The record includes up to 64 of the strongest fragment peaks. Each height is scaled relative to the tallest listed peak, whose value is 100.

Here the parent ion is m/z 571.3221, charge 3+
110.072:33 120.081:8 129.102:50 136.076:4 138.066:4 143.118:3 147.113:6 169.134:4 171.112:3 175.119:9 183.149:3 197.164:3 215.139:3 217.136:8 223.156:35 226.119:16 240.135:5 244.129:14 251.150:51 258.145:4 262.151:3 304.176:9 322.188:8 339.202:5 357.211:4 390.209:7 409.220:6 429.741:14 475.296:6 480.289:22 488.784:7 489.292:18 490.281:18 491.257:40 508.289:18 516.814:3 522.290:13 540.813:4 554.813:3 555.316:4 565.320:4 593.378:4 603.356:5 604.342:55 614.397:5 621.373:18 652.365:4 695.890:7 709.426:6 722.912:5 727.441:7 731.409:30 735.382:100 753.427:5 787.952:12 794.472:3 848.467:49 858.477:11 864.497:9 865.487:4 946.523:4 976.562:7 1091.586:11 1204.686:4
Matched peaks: 735.38 = y6; 604.34 = y5; 251.15 = b2; 848.47 = y7; 491.26 = y4; 223.16 = a2; 110.07 = imm(H); 731.41 = y13++; 480.29 = b9-H2O++; 508.29 = b5; 490.28 = b5-H2O; 489.29 = b9++; 621.37 = b6; 244.13 = int. DK; 787.95 = y14++; 1091.59 = y9; 864.50 = b8; 304.18 = b3-H2O; 175.12 = y1; 322.19 = b3; 976.56 = y8; 695.89 = y12++; 488.78 = y8++; 390.21 = y3; 409.22 = b4; 240.14 = int. ASV-H2O; 603.36 = b6-H2O; 593.38 = a6; 258.15 = int. ASV; 357.21 = int. LDK; 565.32 = precursor-H2O+++; 555.32 = b10++ iso1; 215.14 = int. IT; 262.15 = y2; 554.81 = b10++
Suggested sequence: HLASVLDKLMITQSR
Reliability: very high
Modified residues: none
Calculated mass: 1710.9451 Da
Intensity explained: 75%
Cleavages seen: 14 of 14
Precursor neutral mass: 1710.944 Da
Order taken from the database: none

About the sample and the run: Sample details: run type: standard. The experiment used HCD for fragmentation. Origin: chemical peptide synthesis.